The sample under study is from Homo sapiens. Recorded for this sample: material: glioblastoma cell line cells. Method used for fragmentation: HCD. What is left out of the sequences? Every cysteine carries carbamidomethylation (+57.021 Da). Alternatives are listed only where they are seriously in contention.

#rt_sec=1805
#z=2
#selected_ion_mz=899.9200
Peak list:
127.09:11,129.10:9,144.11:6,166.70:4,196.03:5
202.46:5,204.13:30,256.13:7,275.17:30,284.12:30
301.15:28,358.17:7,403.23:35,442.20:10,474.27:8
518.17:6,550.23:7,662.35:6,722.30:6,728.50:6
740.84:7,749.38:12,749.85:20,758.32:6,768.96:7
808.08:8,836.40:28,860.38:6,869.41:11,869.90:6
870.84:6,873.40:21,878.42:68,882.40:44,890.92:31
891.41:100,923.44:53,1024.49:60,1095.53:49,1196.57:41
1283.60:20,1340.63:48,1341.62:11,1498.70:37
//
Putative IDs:
1. (carb)-KEGTGSTATSSSSTAGAAGK (strong, 90%)
Mods: carbamylation on the N-terminus; Calculated monoisotopic mass: 1797.8341 Da; Source protein: Eukaryotic translation initiation factor 3 subunit H (EIF3H, O15372); Position in protein: 5-24; Order not shown by the fragments: K1-E2, S13-T14, G16-A17, G19-K20
Fragment matches:
204.13: y2
275.17: y3
403.23: y5
474.27: y6
662.35: y8
749.38: y9
836.40: y10
923.44: y11
1024.49: y12
1095.53: y13
1196.57: y14
1283.60: y15
1340.63: y16
1498.70: y18
749.85: y18^2
301.15: b2
358.17: b3
129.10: y1-H2O
284.12: b2-NH3
758.32: b8-NH3
144.11: a1
890.92: parent-H2O^2
891.41: parent-NH3^2